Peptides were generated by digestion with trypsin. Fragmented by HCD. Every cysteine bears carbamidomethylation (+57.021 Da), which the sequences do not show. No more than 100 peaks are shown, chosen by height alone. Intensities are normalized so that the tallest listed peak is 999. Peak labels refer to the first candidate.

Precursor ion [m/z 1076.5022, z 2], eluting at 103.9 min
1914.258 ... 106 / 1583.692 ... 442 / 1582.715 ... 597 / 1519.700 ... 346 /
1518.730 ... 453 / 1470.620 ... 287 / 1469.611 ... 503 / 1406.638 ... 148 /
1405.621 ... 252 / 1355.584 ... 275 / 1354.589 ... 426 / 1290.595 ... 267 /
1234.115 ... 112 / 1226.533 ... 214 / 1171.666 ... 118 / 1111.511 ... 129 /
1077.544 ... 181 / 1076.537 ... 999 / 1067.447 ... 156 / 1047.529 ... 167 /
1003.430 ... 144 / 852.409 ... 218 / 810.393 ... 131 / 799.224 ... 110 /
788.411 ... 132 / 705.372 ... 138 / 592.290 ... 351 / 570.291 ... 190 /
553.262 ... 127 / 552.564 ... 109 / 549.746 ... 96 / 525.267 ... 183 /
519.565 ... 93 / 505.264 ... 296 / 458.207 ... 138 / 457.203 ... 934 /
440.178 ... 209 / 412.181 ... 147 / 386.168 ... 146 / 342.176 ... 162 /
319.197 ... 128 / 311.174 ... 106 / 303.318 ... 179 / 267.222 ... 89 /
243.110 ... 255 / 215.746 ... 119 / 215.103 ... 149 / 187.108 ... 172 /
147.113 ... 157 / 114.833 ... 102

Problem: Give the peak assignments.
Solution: 147.11 y1; 187.11 a2; 215.10 b2; 243.11 internal-GNA; 319.20 y3; 342.18 internal-VGNA; 386.17 b4; 440.18 b5-NH3; 457.20 b5; 458.21 b5 13C; 505.26 y5; 553.26 b6-NH3; 570.29 b6; 592.29 y6; 705.37 y7; 788.41 y8-CH4SO; 852.41 y8; 1111.51 y10; 1226.53 y11; 1290.60 y13-CH4SO; 1354.59 y13; 1355.58 y13 13C; 1405.62 y14-CH4SO; 1469.61 y14; 1470.62 y14 13C; 1582.72 y15

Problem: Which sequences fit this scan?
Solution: DVGNAILDGADCVM(+15.99)LSGETAK, probability 99%

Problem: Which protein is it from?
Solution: Pyruvate kinase (CDC19, P46614, Candida albicans), residues 321 to 341.

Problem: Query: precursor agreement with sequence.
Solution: Using the theoretical m/z of 1076.4985, one obtains an error of +3.5 ppm.

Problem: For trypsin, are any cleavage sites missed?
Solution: There are none.